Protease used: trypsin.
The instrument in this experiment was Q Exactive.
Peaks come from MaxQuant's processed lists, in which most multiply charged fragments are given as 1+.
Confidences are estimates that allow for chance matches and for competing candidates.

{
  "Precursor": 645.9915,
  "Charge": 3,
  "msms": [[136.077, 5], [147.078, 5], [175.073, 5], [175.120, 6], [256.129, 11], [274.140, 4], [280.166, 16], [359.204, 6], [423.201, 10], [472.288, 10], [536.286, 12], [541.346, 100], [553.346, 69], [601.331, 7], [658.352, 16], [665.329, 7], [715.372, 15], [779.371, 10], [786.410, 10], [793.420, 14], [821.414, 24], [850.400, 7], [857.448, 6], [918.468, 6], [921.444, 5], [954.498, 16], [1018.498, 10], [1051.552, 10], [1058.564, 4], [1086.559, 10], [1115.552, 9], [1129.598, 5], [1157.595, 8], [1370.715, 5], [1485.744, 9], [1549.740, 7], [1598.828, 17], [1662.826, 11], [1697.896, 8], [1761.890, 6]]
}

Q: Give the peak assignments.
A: 821.414 [b7], 1598.828 [y14-CH4SO], 658.352 [b6], 954.498 [y9-CH4SO], 715.372 [y6-CH4SO], 793.420 [a7], 536.286 [y4], 256.129 [b3-H2O], 1662.826 [y14], 1051.552 [y10-CH4SO], 1086.559 [b10], 779.371 [y6], 786.410 [y7-CH4SO], 472.288 [y4-CH4SO], 1018.498 [y9], 423.201 [y3], 1485.744 [y13-CH4SO], 1115.552 [y10], 1157.595 [b11], 1697.896 [y15-CH4SO], 1549.740 [y13], 665.329 [y5], 601.331 [y5-CH4SO], 857.448 [y8-CH4SO], 359.204 [y3-CH4SO], 918.468 [b8], 175.120 [y1], 1761.890 [y15], 136.077 [Y immonium], 1370.715 [y12-CH4SO], 175.073 [b2], 921.444 [y8], 147.078 [a2], 1129.598 [a11], 1058.564 [a10], 274.140 [b3]

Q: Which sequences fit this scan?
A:
1. SSVLDRYPPAANELTM(ox)R [secure, 99%]

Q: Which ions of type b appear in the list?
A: b2, b3, b6, b7, b8, b10 and b11.

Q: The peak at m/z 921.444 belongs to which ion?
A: The identity of the m/z 921.444 peak is y8: the last 8 residues (AANELTMR), charge 1+.

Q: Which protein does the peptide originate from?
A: Filamin-A-interacting protein 1 (FILIP1, Q7Z7B0, Homo sapiens), residues 850 to 866; it is shared, with other genes numbering 1.

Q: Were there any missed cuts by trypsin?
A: 1 altogether: after R6.